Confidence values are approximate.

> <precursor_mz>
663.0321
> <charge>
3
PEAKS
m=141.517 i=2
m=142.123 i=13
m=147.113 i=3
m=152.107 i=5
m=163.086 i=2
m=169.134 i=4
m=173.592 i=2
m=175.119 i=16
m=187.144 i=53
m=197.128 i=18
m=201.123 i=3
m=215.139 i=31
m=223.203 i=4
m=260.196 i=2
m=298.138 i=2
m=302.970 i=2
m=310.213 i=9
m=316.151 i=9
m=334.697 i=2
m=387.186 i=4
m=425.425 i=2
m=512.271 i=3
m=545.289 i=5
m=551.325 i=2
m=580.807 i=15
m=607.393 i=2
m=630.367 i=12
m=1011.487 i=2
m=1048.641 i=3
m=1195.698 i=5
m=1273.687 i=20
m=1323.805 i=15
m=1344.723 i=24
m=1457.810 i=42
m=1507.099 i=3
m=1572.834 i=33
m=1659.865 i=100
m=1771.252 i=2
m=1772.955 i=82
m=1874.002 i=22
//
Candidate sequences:
* LTISDLAIASGLSDALRDR: 99%
Mods: none
Chemical formula: C84H147N25O30
Calculated monoisotopic mass: 1986.0746 Da
Share of listed intensity explained: 87%
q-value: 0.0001
From protein: Uncharacterized protein (NVIE_002990, A0A060HFY2)
Protein's organism: Nitrososphaera viennensis
Precursor neutral mass: 1986.074 Da
Ions assigned: 175.12: y1, 187.14: a2, 197.13: b2-H2O, 201.12: int. IS, 215.14: b2, 298.14: int. ISD-H2O, 310.21: b3-H2O, 316.15: int. ISD, 387.19: int. SDLA, 512.27: b5-H2O, 545.29: y10(2+), 580.81: y11(2+), 630.37: y5, 1273.69: y12, 1344.72: y13, 1457.81: y14, 1572.83: y15, 1659.87: y16, 1772.96: y17, 1874.00: y18

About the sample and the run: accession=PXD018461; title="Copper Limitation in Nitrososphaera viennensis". Taxon: Nitrososphaera viennensis EN76. Sample details: strain: EN76; material: cells; treatment: copper limitation (TETA chelator); time: 13 days; extract: TRIzol protein extract. Protease: trypsin. The mass spectrometer used for acquisition was Q Exactive Plus. The software merged each recognised isotope cluster into one peak at charge 1.